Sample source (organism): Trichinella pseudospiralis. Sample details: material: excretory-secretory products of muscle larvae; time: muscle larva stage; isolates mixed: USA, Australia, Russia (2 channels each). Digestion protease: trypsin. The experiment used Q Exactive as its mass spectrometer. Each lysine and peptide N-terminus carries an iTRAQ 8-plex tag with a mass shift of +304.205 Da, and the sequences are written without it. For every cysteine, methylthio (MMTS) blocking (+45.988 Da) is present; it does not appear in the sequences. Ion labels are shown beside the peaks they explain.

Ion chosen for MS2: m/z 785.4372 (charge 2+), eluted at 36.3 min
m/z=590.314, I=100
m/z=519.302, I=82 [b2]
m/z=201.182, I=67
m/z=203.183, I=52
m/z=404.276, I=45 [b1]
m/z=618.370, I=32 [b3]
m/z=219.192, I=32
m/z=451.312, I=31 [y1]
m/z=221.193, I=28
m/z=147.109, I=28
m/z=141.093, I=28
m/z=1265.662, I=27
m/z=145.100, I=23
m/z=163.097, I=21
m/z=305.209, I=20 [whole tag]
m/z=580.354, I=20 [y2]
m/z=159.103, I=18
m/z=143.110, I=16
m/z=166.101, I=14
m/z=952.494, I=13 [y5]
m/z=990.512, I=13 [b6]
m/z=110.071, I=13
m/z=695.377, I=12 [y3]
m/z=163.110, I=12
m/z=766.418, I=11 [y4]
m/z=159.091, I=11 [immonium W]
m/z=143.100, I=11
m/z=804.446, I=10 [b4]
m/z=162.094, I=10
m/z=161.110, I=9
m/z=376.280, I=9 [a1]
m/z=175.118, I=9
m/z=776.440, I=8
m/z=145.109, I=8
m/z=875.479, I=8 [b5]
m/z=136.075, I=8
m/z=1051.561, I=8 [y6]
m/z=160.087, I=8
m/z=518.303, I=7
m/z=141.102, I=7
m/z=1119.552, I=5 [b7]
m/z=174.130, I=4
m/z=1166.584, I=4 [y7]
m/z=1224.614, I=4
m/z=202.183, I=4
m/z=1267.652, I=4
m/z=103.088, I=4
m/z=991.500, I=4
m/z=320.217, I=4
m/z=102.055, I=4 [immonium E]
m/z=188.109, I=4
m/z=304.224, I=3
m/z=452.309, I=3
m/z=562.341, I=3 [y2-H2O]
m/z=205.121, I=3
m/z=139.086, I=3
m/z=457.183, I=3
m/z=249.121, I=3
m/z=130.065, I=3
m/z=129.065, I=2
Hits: {"VDVWADEK": "secure"}
Monoisotopic mass: 1568.8660 Da
Explained intensity: 36%
Bond coverage: 7 of 7
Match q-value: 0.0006
Observed mass: 1568.860 Da
Stretches of unproven order: none